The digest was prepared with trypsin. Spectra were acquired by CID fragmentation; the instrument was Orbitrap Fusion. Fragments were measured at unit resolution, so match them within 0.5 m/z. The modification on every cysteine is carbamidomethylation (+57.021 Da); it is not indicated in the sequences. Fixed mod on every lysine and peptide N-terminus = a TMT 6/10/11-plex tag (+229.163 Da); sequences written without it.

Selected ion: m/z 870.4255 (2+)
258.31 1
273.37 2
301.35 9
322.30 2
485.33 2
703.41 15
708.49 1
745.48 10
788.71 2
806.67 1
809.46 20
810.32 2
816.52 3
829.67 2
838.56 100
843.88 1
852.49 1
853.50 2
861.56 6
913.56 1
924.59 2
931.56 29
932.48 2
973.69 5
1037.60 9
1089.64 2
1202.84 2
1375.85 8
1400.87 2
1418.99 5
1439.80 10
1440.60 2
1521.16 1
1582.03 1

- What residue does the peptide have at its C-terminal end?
  It is arginine (R).

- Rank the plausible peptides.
  APSW(+31.99)IDTGLSEM(+15.99)R (0.90)

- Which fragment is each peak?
  273.37 (a1); 301.35 (b1); 322.30 (y2); 703.41 (b4); 809.46 (y7); 810.32 (y7 iso1); 816.52 (b5); 861.56 (prec-H2O^2); 913.56 (b6-H2O); 924.59 (y8); 931.56 (b6); 932.48 (b6 iso1); 1037.60 (y9); 1089.64 (b8); 1418.99 (b11); 1439.80 (y12); 1440.60 (y12 iso1)

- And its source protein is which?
  Alpha-crystallin B chain (Cryab, P23927), residues 57 to 69.